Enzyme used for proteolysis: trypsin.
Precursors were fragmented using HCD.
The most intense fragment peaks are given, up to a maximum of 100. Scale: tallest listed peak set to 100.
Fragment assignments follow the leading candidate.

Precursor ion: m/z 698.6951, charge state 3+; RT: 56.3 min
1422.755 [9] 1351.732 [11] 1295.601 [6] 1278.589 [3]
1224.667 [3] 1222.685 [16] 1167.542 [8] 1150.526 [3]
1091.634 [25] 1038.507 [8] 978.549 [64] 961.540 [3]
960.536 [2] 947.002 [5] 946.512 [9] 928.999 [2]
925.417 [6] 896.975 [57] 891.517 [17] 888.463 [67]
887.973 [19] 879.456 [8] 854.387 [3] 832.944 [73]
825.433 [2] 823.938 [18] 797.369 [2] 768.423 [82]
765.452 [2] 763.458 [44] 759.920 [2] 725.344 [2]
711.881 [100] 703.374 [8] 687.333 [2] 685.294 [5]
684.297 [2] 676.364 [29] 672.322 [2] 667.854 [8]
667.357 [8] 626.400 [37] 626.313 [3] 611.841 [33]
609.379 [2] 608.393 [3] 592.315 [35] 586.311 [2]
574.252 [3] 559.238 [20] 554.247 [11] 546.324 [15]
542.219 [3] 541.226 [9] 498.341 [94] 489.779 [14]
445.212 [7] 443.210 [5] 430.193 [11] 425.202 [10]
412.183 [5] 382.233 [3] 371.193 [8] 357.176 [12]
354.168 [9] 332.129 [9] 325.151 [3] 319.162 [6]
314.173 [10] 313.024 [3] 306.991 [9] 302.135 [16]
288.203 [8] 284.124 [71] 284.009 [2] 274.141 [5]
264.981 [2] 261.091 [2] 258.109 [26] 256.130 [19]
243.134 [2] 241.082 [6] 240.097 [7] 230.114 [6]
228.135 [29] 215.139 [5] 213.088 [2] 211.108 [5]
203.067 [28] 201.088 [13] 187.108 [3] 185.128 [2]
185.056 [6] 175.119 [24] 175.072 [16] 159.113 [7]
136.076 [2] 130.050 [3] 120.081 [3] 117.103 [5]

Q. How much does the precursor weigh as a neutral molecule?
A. (m/z − 1.00728) × 3 = 2093.063 Da.

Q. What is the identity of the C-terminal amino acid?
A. Arginine, symbol R.

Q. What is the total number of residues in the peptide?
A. The peptide is 18 residues long.

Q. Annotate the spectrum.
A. int. SV-CO (159.113); a2 (175.072); y1 (175.119); b2-H2O (185.056); int. IA (185.128); int. SV (187.108); int. AE (201.088); b2 (203.067); int. EI-CO (215.139); int. VQ (228.135); int. QE-CO (230.114); int. QE-H2O (240.097); int. EI (243.134); int. QE (258.109); int. EM (261.091); a3 (274.141); b3-H2O (284.124); y2 (288.203); b3 (302.135); int. EIA (314.173); int. AEM (332.129); int. VQE (357.176); int. QEI (371.193); y6^2 (382.233); b4-H2O (412.183); b4 (430.193); int. IAEM (445.212); y8^2 (489.779); y4 (498.341); b5-H2O (541.226); y9^2 (546.324); b5 (559.238); y5-NH3 (609.379); y10^2 (611.841); y5 (626.400); y11-H2O^2 (667.357); y11-NH3^2 (667.854); b6 (672.322); y11^2 (676.364); y12-NH3^2 (703.374); y12^2 (711.881); b7-H2O (725.344); y6 (763.458); y13^2 (768.423); y14-H2O^2 (823.938); y14^2 (832.944); b8-H2O (854.387); y15-H2O^2 (887.973); y15-NH3^2 (888.463); y7 (891.517); y15^2 (896.975); y16^2 (946.512); y8-H2O (960.536); y8 (978.549); y9 (1091.634); y10 (1222.685); y12 (1422.755)

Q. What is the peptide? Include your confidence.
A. DSVQEIAEMLSQHQPIIR [very strong, 99%]